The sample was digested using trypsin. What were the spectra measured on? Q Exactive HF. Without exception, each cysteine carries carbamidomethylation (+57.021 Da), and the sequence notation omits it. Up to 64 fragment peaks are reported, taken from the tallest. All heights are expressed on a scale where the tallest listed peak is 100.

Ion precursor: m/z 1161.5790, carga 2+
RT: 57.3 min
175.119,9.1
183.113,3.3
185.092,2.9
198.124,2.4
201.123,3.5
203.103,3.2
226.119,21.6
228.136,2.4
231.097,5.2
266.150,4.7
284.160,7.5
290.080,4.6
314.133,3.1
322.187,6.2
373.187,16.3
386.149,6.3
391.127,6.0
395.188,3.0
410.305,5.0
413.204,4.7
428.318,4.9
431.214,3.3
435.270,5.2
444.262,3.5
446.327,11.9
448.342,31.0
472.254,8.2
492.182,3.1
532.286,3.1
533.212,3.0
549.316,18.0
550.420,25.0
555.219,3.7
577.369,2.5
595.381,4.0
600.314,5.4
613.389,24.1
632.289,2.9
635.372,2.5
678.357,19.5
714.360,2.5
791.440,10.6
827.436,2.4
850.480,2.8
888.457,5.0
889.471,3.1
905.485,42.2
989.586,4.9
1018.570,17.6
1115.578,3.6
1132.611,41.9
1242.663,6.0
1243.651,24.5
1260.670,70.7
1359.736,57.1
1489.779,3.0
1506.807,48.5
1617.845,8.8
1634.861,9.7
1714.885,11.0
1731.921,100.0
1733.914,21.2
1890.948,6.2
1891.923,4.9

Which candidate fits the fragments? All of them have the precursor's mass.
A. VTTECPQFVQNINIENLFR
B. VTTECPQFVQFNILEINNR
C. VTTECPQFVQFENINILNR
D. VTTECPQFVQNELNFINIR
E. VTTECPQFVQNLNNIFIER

A

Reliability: 0.99
Labelled peaks: y1 (175.119), b2-H2O (183.113), int(TT-H2O) (185.092), int(PQ-CO) (198.124), b2 (201.123), int(TT) (203.103), int(PQ) (226.119), int(VQ) (228.136), int(TE) (231.097), b3-H2O (284.160), int(EC) (290.080), y2 (322.187), int(PQF) (373.187), int(CPQ) (386.149), int(TEC) (391.127), b4-H2O (413.204), b4 (431.214), y3 (435.270), int(PQFV) (472.254), y4-NH3 (532.286), y4 (549.316), int(PQFVQ) (600.314), y5 (678.357), int(PQFVQN) (714.360), y6 (791.440), y7-NH3 (888.457), y7 (905.485), y8 (1018.570), y9-NH3 (1115.578), y9 (1132.611), y10-H2O (1242.663), y10-NH3 (1243.651), y10 (1260.670), y11 (1359.736), y12-NH3 (1489.779), y12 (1506.807), y13-NH3 (1617.845), y13 (1634.861), y14-NH3 (1714.885), y14 (1731.921)